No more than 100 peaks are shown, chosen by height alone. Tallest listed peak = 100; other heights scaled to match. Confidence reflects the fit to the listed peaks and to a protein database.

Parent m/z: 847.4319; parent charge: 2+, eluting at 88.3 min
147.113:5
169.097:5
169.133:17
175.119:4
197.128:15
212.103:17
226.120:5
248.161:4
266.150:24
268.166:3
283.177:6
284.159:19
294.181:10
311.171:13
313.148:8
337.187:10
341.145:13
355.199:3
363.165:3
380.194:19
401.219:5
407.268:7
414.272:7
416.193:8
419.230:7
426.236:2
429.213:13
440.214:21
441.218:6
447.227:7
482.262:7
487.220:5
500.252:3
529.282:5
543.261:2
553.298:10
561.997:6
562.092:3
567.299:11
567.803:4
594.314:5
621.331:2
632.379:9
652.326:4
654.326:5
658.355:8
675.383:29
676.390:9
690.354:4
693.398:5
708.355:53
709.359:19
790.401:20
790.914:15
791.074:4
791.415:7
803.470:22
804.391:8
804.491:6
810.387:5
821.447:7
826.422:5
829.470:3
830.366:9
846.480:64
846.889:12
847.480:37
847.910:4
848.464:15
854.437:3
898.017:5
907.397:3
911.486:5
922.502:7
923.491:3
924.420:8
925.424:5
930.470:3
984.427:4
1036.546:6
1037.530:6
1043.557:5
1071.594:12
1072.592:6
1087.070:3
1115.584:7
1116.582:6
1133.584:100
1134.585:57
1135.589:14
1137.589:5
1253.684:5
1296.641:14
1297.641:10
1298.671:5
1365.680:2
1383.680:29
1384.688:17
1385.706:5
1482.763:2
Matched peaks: 147.11 is y1, 248.16 is y2, 482.26 is y4, 708.36 is y6, 821.45 is y7, 922.50 is y8, 1036.55 is y9, 1133.58 is y10, 567.30 is y10(2+), 1296.64 is y11, 1383.68 is y12, 1482.76 is y13, 790.40 is y14(2+), 212.10 is b2, 311.17 is b3, 690.35 is y6-H2O, 1115.58 is y10-H2O, 1365.68 is y12-H2O, 380.19 is b4-H2O, 543.26 is b5-H2O, 283.18 is a3, 169.13 is int. PV-CO, 197.13 is int. PV, 266.15 is int. PVS-H2O, 284.16 is int. PVS, 313.15 is int. PNT, 426.24 is int. PNTL, 447.23 is int. PVSY, 652.33 is int. PNTLPE, 567.80 is y10(2+) M+1, 709.36 is y6 M+1, 1116.58 is y10-H2O M+1, 1134.59 is y10 M+1, 1135.59 is y10 M+2, 1297.64 is y11 M+1, 1384.69 is y12 M+1
Top hit: [Carbamyl]-APVSYPNTLPESFTK
Assignment confidence: 0.90
Chemical formula: C77H116N18O25 | Error: +7.9 ppm | Intensity explained: 51% | Bonds covered: 12 of 14 | Protein: Negative elongation factor B (NELFB, Q8WX92) | Protein positions: 399-413 | Order taken from the database: P10-E11, S12-F13

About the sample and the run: Sample species: Homo sapiens. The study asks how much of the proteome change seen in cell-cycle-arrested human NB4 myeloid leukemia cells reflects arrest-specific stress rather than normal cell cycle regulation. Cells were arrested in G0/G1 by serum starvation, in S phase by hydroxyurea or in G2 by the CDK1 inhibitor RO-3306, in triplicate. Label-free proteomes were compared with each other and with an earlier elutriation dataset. Experimental condition: strain: NB4; material: cells; medium: RPMI-1640; method: label-free nanoLC-MS/MS, Q Exactive, Top10 HCD. The protein sample was treated with trypsin for digestion. The technique used to fragment the peptides was HCD.